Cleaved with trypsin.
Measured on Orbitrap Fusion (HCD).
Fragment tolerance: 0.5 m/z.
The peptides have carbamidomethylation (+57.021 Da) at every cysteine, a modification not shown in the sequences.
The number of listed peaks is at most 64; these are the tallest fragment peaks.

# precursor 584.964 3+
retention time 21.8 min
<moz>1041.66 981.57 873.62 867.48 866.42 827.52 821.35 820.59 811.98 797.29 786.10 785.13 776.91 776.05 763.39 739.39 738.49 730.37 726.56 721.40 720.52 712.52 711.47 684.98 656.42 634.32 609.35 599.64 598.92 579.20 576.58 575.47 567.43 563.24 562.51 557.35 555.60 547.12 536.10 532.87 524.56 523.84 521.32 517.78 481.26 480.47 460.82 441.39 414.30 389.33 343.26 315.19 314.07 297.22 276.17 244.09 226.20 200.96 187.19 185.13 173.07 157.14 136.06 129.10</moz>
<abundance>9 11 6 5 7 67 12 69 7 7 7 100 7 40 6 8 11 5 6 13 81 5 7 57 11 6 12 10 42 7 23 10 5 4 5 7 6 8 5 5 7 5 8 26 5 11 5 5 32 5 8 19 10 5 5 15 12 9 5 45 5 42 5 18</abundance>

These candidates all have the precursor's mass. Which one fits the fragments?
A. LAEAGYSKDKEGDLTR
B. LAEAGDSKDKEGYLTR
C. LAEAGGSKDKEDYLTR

Candidate B. The matched b and y ions number 10 for A, 17 for B and 10 for C.

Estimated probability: 0.99
Fragment matches:
- y14++, 785.13
- y13++, 720.52
- y15++, 820.59
- y12++, 684.98
- b2, 185.13
- a2 or y1-H2O, 157.14
- y10++, 598.92
- y14-H2O++, 776.05
- a5, 414.30
- y5, 609.35
- y8, 981.57
- y11++, 656.42
- y6, 738.49
- b3, 314.07
- y7, 866.42
- precursor-H2O+++, 579.20
- b6, 557.35
- y9++, 555.60
- y2, 276.17
- imm(Y), 136.06
- y3, 389.33